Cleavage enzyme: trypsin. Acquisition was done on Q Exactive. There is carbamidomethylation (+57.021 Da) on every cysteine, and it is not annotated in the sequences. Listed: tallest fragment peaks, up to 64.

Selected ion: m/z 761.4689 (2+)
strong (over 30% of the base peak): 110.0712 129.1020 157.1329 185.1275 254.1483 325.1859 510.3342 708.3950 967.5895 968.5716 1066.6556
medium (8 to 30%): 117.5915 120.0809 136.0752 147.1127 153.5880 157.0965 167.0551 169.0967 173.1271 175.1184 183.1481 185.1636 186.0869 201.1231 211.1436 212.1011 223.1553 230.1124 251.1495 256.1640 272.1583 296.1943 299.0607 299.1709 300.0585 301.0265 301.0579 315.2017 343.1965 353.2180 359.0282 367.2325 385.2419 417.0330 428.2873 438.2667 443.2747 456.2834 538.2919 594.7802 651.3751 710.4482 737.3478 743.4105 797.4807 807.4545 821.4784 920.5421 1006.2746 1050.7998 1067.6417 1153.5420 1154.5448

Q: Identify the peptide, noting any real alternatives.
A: {"LAASLVGISSIHLLK": "99%"}

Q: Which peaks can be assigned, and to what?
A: 110.0712 imm(H), 129.1020 y1-H2O, 147.1127 y1, 157.1329 a2, 185.1275 b2, 212.1011 int AAS-H2O, 230.1124 int AAS, 254.1483 int ASL-H2O, 256.1640 b3, 272.1583 int ASL, 315.2017 a4, 325.1859 b4-H2O, 343.1965 b4, 428.2873 a5, 438.2667 b5-H2O, 456.2834 b5, 510.3342 y4, 710.4482 y6, 797.4807 y7, 967.5895 y9, 1066.6556 y10

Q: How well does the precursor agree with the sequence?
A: The calculated value is m/z 761.4718, and the resulting error is -3.8 ppm.